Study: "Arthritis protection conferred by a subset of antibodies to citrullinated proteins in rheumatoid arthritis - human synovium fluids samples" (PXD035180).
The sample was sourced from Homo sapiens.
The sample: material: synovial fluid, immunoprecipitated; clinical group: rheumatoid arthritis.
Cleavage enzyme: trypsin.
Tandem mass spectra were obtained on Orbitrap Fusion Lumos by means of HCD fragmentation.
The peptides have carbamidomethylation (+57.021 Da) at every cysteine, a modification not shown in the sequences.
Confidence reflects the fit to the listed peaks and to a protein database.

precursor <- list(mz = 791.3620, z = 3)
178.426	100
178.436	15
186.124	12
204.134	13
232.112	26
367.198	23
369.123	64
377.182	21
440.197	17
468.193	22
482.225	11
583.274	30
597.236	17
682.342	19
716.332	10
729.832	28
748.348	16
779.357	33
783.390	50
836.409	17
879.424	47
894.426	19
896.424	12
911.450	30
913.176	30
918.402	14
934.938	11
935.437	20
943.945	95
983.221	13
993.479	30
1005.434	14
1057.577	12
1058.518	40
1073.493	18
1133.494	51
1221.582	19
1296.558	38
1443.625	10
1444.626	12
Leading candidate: no confident match
Observed mass: 2371.064 Da